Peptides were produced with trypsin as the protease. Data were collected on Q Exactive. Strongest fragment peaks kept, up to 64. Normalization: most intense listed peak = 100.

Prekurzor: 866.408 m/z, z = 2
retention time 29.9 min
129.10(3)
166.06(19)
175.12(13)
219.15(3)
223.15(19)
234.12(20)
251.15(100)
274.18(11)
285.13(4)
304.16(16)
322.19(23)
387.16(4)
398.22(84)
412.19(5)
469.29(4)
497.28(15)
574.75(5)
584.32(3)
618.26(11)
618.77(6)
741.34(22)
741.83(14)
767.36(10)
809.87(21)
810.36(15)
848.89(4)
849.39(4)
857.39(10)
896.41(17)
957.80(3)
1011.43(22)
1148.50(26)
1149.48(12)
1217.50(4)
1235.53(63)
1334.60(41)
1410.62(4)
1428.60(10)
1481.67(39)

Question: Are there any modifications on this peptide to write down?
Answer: No, nothing to report.

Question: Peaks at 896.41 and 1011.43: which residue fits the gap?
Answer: The step is 115.02; aspartate (D) has residue mass 115.03 and matches it.

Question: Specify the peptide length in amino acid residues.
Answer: Number of residues: 14.

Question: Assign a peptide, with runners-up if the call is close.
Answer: LHFVSHDESQTEFR - 0.99

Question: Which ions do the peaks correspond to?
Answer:
- y1 +R, 175.12
- y2 +F, 322.19
- y6, 767.36
- y7 +E, 896.41
- y8 +D, 1011.43
- y9 +H, 1148.50
- y9 2+, 574.75
- y10 +S, 1235.53
- y10 2+, 618.26
- y11 +V, 1334.60
- y12 +F, 1481.67
- y12 2+, 741.34
- y13 2+ +H, 809.87
- b2 +LH, 251.15
- b3 +F, 398.22
- b4 +V, 497.28
- b5 +S, 584.32
- b12, 1410.62
- y10-H2O, 1217.50
- a2, 223.15
- a4, 469.29
- parent-H2O 2+, 857.39
- internal-HF, 285.13